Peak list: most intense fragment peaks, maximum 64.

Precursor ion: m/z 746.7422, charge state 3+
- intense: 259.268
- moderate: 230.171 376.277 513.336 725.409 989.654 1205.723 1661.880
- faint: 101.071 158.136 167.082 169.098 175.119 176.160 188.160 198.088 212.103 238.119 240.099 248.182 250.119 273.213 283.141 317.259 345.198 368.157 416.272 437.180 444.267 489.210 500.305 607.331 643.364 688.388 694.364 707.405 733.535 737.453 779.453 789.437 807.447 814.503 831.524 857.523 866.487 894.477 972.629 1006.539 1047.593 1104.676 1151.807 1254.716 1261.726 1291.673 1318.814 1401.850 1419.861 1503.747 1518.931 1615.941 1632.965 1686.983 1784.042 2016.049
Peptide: (+229.16)-DVYSISM(+15.99)K(+229.16)DPDHK(+229.16)
Probability correct: 0.99
Mods: a TMT 6/10/11-plex tag on the N-terminus, oxidation on M7, a TMT 6/10/11-plex tag on K8 and a TMT 6/10/11-plex tag on K13; Chemical formula: C90[13C]12H163N20[15N]3O30S; Precursor mass error: +3.4 ppm; Intensity explained: 37%; Backbone bonds with an ion: 9 of 12; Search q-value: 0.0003; Source protein: Sporulation protein YpeB (ypeB, P38490); Residues: 252-264; Organism: Bacillus subtilis; Measured neutral mass: 2237.205 Da; Residues whose order the peaks leave open: M7-D9, P10-D11
Fragment assignments: [(513.336, "y2"), (725.409, "y4"), (230.171, "intact tag"), (376.277, "y1"), (1661.880, "b11-64"), (345.198, "b1"), (694.364, "b4"), (444.267, "b2"), (416.272, "a2"), (607.331, "b3"), (866.487, "a6"), (894.477, "b6"), (807.447, "b5"), (707.405, "y4-18"), (779.453, "a5"), (789.437, "b5-18")]

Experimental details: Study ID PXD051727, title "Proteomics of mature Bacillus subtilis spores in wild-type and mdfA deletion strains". Sampled organism(s): Bacillus subtilis PY79. The sample was digested using trypsin. Analysis was carried out on Orbitrap Fusion.